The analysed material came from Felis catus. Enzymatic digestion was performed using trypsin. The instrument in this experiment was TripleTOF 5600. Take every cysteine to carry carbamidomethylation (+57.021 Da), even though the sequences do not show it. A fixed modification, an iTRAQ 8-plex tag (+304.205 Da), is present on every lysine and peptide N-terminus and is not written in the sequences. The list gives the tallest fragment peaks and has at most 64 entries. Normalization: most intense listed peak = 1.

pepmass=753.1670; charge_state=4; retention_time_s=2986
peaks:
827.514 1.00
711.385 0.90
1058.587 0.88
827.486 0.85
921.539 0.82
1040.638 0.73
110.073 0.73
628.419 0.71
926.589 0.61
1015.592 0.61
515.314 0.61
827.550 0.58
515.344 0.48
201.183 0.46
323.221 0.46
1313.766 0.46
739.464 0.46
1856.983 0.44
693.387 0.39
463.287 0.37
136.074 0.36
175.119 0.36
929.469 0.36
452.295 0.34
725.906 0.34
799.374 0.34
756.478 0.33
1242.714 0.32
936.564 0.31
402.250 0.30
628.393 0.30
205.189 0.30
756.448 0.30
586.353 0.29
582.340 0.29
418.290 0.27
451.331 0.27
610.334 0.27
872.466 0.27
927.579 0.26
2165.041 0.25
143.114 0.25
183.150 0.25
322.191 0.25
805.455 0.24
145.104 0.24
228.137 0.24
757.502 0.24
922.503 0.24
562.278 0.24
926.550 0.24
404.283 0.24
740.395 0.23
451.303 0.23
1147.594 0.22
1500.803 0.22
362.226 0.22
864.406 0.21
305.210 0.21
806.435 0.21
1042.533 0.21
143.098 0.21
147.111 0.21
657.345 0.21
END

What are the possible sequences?
TGFTPLHIAAHYENLNVAQLLLNR
P(correct): 99%

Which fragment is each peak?
110.073 (immonium H) | 136.074 (immonium Y) | 175.119 (y1) | 228.137 (internal NL) | 322.191 (internal HIA) | 402.250 (y3) | 463.287 (b2) | 586.353 (b8²⁺) | 628.419 (y5) | 657.345 (b15³⁺) | 693.387 (b4-H2O) | 711.385 (b4) | 725.906 (b11²⁺) | 739.464 (y6-NH3) | 756.478 (y6) | 827.514 (y7) | 921.539 (b6) | 926.589 (y8) | 1040.638 (y9) | 1042.533 (b16²⁺) | 1058.587 (b7) | 1242.714 (b9) | 1313.766 (b10) | 1856.983 (b14)

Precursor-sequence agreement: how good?
The computed m/z is 753.1698; the error is therefore -3.8 ppm.